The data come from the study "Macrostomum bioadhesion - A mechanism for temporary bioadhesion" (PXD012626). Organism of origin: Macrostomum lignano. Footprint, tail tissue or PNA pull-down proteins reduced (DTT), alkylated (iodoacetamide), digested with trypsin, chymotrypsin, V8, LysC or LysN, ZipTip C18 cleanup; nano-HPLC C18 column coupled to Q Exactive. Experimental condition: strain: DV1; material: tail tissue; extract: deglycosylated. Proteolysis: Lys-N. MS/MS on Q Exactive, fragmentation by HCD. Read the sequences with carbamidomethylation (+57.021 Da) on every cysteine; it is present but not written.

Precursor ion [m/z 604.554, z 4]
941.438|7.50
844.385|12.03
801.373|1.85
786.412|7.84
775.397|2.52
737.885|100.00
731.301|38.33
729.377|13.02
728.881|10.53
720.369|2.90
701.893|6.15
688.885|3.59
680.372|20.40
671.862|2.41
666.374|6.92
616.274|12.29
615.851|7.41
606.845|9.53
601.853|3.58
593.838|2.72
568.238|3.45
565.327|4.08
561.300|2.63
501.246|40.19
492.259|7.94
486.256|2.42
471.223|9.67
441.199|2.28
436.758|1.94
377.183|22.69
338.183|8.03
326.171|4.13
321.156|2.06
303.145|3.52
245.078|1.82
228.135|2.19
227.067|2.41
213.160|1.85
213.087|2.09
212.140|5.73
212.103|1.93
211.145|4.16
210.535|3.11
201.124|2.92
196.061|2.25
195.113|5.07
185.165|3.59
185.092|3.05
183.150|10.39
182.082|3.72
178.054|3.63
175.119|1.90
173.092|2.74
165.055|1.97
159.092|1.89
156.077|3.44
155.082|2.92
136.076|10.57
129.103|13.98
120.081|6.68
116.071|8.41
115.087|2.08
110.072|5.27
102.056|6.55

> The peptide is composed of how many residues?
Its length is 21 residues.

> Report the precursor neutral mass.
Result 2414.187 Da; calc: (m/z − 1.00728) × 4.

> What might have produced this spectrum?
* KRSSSLGRLSGTEDPLDDYRY: very high, 99%

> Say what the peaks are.
737.885 b14 2+
501.246 y3
731.301 y5
680.372 b13 2+
729.377 b14-NH3 2+
616.274 y4
844.385 y6
136.076 immonium Y
728.881 b14-H2O 2+
183.150 internal PL-CO
471.223 y7 2+
606.845 b12-H2O 2+
338.183 y2
492.259 b14 3+
786.412 b15 2+
941.438 y7
615.851 b12 2+
102.056 immonium E
211.145 internal PL
326.171 internal DPL
565.327 b11 2+
182.082 y1
185.092 internal DP-CO
201.124 internal SL
671.862 b13-NH3 2+
227.067 internal ED-H2O
441.199 internal DPLD
213.087 internal DP
321.156 y2-NH3
436.758 b8 2+
245.078 internal ED

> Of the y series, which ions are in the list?
y1, y2, y3, y4, y5, y6 and y7.

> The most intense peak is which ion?
m/z 737.885 is labelled b14 2+, which refers to the first 14 residues (KRSSSLGRLSGTED), charge 2+.

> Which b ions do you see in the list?
b8, b11, b12, b13, b14 and b15.